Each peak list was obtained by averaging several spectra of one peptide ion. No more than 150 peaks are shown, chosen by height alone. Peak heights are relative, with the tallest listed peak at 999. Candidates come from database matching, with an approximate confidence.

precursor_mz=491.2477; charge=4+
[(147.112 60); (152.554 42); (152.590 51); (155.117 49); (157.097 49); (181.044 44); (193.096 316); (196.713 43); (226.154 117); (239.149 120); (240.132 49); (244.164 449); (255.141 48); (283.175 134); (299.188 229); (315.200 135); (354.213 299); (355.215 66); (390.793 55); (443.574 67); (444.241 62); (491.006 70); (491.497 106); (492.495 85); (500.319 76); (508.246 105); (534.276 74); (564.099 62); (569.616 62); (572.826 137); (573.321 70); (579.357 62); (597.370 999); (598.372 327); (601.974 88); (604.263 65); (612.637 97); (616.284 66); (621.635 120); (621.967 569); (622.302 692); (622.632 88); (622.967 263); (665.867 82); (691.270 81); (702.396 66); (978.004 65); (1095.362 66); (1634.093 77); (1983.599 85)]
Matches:
- VGYM(co2)HWYQQKPGKAPK | confident, 99%
Chemical formula: C91H132N24O23S | Calculated mass: 1960.9618 Da | Share of listed intensity explained: 47% | Order not fixed by the main ion series: Y3-H5, Y7-K10, G12-K13
Identified fragments: y1 147.112; b2 157.097; y2-H2O 226.154; y2 244.164; int KPG 283.175; y6^2+ 299.188; y3 315.200; int QKP 354.213; int QKP isotope 355.215; y11^3+ 444.241; y5 500.319; y10^2+ 572.826; y10^2+ isotope 573.321; y6 597.370; y6 isotope 598.372; y15^3+ 621.635; y11^2+ 665.867

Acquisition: The experiment used HCD for fragmentation.